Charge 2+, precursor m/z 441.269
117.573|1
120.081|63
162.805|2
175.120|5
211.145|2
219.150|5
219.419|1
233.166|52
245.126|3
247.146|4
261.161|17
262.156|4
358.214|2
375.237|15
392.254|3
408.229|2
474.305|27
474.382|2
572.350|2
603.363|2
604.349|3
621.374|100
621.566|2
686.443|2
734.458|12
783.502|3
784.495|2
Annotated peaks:
621.374,y5
120.081,imm F
233.166,a2
474.305,y4
261.161,b2
375.237,y3
734.458,y6
219.150,int(FV-CO)
175.120,y1
247.146,int(FV)
245.126,y2-NH3
604.349,y5-NH3
358.214,y3-NH3
603.363,y5-H2O
408.229,b3
ID: FLFVLSR (0.99)
PTMs: none
Chemical formula: C44H68N10O9
Monoisotopic mass: 880.5171 Da
Matched intensity: 93%
Cleavages seen: 5 of 6
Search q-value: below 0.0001
Protein's organism: Acididesulfobacillus acetoxydans
Measured neutral mass: 880.523 Da

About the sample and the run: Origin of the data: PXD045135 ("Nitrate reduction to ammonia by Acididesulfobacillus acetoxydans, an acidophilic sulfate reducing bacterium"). The sample was taken from Acididesulfobacillus acetoxydans. Sample conditions: strain: DSM 29876; material: cells; medium: anoxic basal medium with glycerol and yeast extract; time: mid-exponential phase; treatment: nitrate as electron acceptor (20 mM nitrate). The digest was prepared with trypsin. Measured on Orbitrap Exploris 480 (HCD).